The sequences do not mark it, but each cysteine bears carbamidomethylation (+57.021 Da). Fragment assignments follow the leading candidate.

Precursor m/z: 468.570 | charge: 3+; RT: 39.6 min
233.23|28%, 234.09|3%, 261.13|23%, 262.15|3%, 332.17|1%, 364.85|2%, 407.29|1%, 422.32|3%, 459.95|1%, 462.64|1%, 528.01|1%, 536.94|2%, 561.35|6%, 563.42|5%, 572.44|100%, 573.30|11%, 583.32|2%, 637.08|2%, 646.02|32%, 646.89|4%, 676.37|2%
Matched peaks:
  561.35 y5+
  676.37 y6+
  536.94 y9++
  572.44 y10++
  646.02 y11++
  261.13 b2+
  422.32 b7++
  233.23 a2+
Leading candidate: IFAQMHN(deam)GVMVR - 98%
Theoretical neutral mass: 1402.6850 Da
Matched intensity: 84%
Backbone bonds with an ion: 5 of 11
From protein: Aspartate carbamoyltransferase (pyrB, A0A9X5R3D8)
Location: 289-300
Precursor neutral mass: 1402.688 Da
Residues the ladder does not order: Q4-H6, G8-R12

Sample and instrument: Source species: Cutibacterium granulosum DSM 20700. Proteolysis was carried out with trypsin. Acquisition details: instrument Orbitrap Fusion Lumos, fragmentation CID. MS2 resolution: low (0.5 m/z tolerance).